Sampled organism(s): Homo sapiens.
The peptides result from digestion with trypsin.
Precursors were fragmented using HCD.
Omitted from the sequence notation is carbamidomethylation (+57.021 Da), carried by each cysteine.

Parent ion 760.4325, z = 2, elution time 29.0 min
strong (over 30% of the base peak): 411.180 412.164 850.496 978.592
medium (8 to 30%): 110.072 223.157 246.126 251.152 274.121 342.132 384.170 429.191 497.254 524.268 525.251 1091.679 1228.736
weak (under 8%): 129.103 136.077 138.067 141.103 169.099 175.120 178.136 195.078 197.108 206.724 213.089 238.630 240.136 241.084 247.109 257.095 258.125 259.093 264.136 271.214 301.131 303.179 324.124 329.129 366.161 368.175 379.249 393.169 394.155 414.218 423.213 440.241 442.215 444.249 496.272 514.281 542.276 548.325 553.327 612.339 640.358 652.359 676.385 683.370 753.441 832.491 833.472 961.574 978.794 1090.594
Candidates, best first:
1. QYHIKPLSLHQR (almost certain, 99%)
Calculated monoisotopic mass: 1518.8419 Da
Cleavages seen: 10 of 11
Neutral mass: 1518.850 Da
Order not shown by the fragments: Q1-Y2
Annotation: 110.072 -> immonium H, 136.077 -> immonium Y, 175.120 -> y1+, 223.157 -> internal HI-CO, 251.152 -> internal HI, 264.136 -> a2+, 274.121 -> b2-H2O+, 301.131 -> internal YH, 303.179 -> y2+, 379.249 -> internal HIK, 411.180 -> b3-H2O+, 412.164 -> b3-NH3+, 414.218 -> internal YHI, 423.213 -> y3-NH3+, 429.191 -> b3+, 440.241 -> y3+, 514.281 -> a4+, 524.268 -> b4-H2O+, 525.251 -> b4-NH3+, 542.276 -> b4+, 548.325 -> internal PLSLH, 553.327 -> y4+, 640.358 -> y5+, 652.359 -> b5-H2O+, 676.385 -> internal PLSLHQ, 753.441 -> y6+, 832.491 -> y7-H2O+, 833.472 -> y7-NH3+, 850.496 -> y7+, 961.574 -> y8-NH3+, 978.592 -> y8+, 1091.679 -> y9+, 1228.736 -> y10+